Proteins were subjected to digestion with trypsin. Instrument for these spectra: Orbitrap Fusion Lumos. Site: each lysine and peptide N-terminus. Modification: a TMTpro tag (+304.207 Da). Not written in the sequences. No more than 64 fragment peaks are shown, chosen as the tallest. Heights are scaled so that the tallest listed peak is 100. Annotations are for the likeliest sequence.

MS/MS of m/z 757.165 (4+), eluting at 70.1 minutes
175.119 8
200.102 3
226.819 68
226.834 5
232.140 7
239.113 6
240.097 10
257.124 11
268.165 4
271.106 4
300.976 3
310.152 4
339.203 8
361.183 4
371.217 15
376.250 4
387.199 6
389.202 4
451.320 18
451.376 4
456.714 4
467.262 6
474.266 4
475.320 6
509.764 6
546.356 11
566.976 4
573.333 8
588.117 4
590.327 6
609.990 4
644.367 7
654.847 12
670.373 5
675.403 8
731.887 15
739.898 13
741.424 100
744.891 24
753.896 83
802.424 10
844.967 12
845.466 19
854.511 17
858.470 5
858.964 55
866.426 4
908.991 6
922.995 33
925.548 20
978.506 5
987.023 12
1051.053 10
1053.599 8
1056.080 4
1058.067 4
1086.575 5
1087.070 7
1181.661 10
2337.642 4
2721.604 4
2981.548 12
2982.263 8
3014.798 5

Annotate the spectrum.
* 175.119 = y1 +R
* 232.140 = y2 +G
* 361.183 = y3 +E
* 474.266 = y4 +L
* 573.333 = y5 +V
* 644.367 = y6 +A
* 741.424 = y7 +P
* 371.217 = y7++
* 854.511 = y8 +I
* 925.548 = y9 +A
* 1053.599 = y10 +Q
* 1181.661 = y11 +Q
* 376.250 = b1 +A
* 475.320 = b2 +V
* 546.356 = b3 +A
* 675.403 = b4 +E
* 590.327 = b8++
* 654.847 = b9++ +E
* 753.896 = b11++ +PT
* 802.424 = b12++ +P
* 858.964 = b13++ +I
* 922.995 = b14++ +Q
* 987.023 = b15++ +Q
* 1051.053 = b16++ +Q
* 1086.575 = b17++ +A
* 744.891 = b11-H2O++
* 978.506 = b15-NH3++
* 200.102 = int(QA)
* 257.124 = int(QQ)
* 268.165 = int(PAV)
* 339.203 = int(PIQ)
* 467.262 = int(PIQQ)
* 1087.070 = b17++ isotope

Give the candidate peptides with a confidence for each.
- AVAEQGYREPTPIQQQAIPAVLEGR (confidence 99%)

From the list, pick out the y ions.
y1, y2, y3, y4, y5, y6, y7, y8, y9, y10 and y11.

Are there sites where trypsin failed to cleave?
Cleavage was missed after R8, for a total of 1.

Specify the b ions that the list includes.
b1, b2, b3, b4, b8, b9, b11, b12, b13, b14, b15, b16 and b17.

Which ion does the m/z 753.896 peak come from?
For m/z 753.896, the assignment is b11++: the first 11 residues (AVAEQGYREPT), charge 2+.